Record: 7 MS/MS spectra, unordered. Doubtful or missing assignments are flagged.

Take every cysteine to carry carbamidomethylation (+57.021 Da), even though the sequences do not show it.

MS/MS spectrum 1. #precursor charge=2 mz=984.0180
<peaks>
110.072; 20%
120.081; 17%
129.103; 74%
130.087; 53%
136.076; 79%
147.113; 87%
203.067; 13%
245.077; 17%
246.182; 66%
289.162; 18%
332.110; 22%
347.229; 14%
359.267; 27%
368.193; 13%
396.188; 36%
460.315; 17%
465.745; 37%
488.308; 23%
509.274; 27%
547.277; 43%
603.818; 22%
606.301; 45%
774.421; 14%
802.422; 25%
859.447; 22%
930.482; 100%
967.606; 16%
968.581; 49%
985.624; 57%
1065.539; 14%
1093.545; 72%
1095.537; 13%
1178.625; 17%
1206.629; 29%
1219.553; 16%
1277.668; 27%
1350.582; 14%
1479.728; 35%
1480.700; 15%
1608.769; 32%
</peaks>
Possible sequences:
* RGQYTPVGAYLASDEIVK, 99%
Share of listed intensity explained: 71%
Neutral mass: 1966.021 Da
Order taken from the database: R1-T5, P6-V7, S13-D14
Peak identities: y1-H2O (129.103) | y1-NH3 (130.087) | Imm-Y (136.076) | y1 (147.113) | int(SD) (203.067) | int(DE) (245.077) | y2 (246.182) | int(SDE) (332.110) | y3 (359.267) | b9^2 (465.745) | y4 (488.308) | b10^2 (547.277) | b11^2 (603.818) | b5 (606.301) | b7 (802.422) | b8 (859.447) | b9 (930.482) | b10 (1093.545) | b11 (1206.629) | b12 (1277.668) | b14 (1479.728) | b15 (1608.769)

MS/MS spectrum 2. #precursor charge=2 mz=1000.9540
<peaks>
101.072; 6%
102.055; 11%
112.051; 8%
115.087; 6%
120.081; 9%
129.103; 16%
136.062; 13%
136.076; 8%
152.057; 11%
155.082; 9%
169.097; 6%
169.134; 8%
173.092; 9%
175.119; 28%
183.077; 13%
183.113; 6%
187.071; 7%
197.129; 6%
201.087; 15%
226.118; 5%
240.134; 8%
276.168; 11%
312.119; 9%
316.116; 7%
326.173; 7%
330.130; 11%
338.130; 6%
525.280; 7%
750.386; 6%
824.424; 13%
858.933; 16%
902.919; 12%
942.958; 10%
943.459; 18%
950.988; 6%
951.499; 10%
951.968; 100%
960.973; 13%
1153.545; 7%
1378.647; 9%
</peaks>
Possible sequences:
* ADS[+79.9663]LRGPAPQGFYNNASR, 90%
Share of listed intensity explained: 49%
Neutral mass: 1999.893 Da
Order taken from the database: A1-D2, L4-R5, G6-A8, P9-S17
Peak identities: Imm-Q (101.072) | Imm-F (120.081) | Imm-Y (136.076) | int(GP) (155.082) | int(PA) (169.097) | y1 (175.119) | b2 (187.071) | int(PQ) (226.118) | b5-H3PO4 (525.280) | b8-H3PO4 (750.386) | y15^2 (824.424) | y16-H3PO4^2 (858.933) | prec-H3PO4^2 (951.968) | y10 (1153.545) | y13 (1378.647)

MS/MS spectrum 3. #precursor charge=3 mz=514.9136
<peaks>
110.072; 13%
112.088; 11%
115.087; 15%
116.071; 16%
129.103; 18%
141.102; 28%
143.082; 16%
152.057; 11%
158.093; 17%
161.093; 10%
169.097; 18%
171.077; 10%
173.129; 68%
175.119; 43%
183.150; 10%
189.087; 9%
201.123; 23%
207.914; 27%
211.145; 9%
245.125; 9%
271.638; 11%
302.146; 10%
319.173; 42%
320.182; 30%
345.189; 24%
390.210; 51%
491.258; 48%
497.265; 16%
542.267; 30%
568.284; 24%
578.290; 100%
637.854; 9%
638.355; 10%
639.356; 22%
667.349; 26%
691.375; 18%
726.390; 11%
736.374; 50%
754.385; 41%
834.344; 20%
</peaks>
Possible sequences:
* STRPGS[+79.9663]VSLSTAGSR, 90%
Share of listed intensity explained: 62%
Neutral mass: 1541.719 Da
Order taken from the database: S1-T2, P4-S8, G13-S14
Peak identities: Imm-R-NH3 (112.088) | y1-NH3 (158.093) | a2 (161.093) | b2-H2O (171.077) | int(SL-CO) (173.129) | y1 (175.119) | b2 (189.087) | int(SL) (201.123) | y2-NH3 (245.125) | y3-NH3 (302.146) | y3 (319.173) | b3 (345.189) | y4 (390.210) | y5 (491.258) | b6-H3PO4 (568.284) | y6 (578.290) | b7-H3PO4 (667.349) | y7 (691.375) | b8-H3PO4 (754.385) | b8-H2O (834.344)

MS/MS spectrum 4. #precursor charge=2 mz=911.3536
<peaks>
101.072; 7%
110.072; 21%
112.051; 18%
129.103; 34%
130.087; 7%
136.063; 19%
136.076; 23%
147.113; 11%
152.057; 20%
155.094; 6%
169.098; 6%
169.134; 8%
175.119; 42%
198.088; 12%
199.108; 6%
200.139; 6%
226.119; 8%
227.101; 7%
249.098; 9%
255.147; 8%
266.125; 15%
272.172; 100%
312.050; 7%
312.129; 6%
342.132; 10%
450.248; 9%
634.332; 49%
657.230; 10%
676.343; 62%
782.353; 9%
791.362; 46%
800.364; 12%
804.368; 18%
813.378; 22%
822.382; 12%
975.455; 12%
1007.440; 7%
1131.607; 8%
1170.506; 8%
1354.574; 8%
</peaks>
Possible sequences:
* NT[+79.9663]GGNQYTDDPEFQR, 99%
Share of listed intensity explained: 33%
Neutral mass: 1820.693 Da
Order taken from the database: N1-Q6, T8-D9, P11-E12, F13-Q14
Peak identities: Imm-Q (101.072) | Imm-Y (136.076) | y1 (175.119) | b2-H3PO4 (198.088) | b4-H3PO4 (312.129) | int(DPE) (342.132) | y3 (450.248) | y5 (676.343) | y6 (791.362) | y8 (1007.440) | y9 (1170.506)

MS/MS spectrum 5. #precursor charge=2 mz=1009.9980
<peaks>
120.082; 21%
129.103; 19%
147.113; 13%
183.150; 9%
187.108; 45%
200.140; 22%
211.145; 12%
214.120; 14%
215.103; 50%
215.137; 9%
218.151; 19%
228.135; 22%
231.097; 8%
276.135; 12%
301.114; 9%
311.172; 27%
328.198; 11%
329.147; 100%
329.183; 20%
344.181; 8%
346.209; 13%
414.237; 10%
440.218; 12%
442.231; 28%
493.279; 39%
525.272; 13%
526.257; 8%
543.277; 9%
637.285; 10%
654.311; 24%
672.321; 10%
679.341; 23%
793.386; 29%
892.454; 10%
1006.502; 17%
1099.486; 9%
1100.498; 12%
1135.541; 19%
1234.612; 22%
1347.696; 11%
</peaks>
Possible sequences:
* DVNLTEIVENVNGEFQAK, 90%
Share of listed intensity explained: 87%
Neutral mass: 2017.981 Da
Order taken from the database: D1-V2, G13-E14
Peak identities: Imm-F (120.082) | y1-H2O (129.103) | y1 (147.113) | a2 (187.108) | y2-H2O (200.140) | int(VN) (214.120) | b2 (215.103) | y2 (218.151) | int(NL) (228.135) | int(TE) (231.097) | int(FQ) (276.135) | int(NGE) (301.114) | y3-H2O (328.198) | b3 (329.147) | y3-NH3 (329.183) | int(LTE) (344.181) | y3 (346.209) | a4 (414.237) | b4 (442.231) | y4 (493.279) | b5-H2O (525.272) | b5-NH3 (526.257) | b5 (543.277) | b6-H2O (654.311) | b6 (672.321) | y6 (679.341) | y7 (793.386) | y8 (892.454) | y9 (1006.502) | y10 (1135.541) | y11 (1234.612) | y12 (1347.696)

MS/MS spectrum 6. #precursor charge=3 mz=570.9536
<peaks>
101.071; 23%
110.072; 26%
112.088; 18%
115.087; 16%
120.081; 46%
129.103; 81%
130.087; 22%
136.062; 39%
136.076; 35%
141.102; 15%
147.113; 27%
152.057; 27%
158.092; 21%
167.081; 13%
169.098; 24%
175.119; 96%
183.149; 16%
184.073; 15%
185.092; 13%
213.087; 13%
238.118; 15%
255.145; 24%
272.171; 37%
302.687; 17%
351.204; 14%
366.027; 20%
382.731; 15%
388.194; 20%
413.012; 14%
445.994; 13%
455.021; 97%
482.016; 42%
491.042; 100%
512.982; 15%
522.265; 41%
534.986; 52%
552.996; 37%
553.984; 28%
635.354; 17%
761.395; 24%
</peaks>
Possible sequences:
* IPAS[+79.9663]PAISTSALYSPR, 30%
* IPASPAIS[+79.9663]TSALYSPR, 30%
* IPASPAIST[+79.9663]SALYSPR, 15%
* IPASPAISTS[+79.9663]ALYSPR, 10%
Localization is not certain.
Neutral mass: 1709.839 Da
Peak identities for the first candidate: Imm-R-NH3 (112.088) | Imm-Y (136.076) | y1-NH3 (158.092) | y1 (175.119) | a2 (183.149) | y2-NH3 (255.145) | y2 (272.171) | b4-H3PO4 (351.204) | y4 (522.265) | y5 (635.354)

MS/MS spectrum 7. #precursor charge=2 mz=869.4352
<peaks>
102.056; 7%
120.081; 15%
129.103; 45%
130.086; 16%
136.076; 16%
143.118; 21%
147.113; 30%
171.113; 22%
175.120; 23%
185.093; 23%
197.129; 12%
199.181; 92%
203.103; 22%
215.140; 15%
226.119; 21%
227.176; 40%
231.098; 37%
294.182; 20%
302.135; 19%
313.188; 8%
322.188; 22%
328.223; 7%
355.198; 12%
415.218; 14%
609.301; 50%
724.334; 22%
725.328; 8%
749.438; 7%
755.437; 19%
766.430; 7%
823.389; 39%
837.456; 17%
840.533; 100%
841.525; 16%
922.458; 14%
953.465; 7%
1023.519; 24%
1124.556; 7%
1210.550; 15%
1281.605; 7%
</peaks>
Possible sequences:
* IITEADEEAMNKVFK, 99%
Share of listed intensity explained: 35%
Neutral mass: 1736.856 Da
Order taken from the database: A5-A9, M10-V13
Peak identities: Imm-E (102.056) | Imm-F (120.081) | y1-H2O (129.103) | y1-NH3 (130.086) | y1 (147.113) | a2 (199.181) | b2 (227.176) | y2 (294.182) | int(TEA) (302.135) | b3 (328.223) | int(ITEA) (415.218) | y6 (766.430) | y11 (1281.605)

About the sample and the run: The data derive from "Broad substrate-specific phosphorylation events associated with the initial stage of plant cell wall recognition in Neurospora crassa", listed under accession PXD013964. Derived from Neurospora crassa. The protease used was trypsin. The instrument was Q Exactive.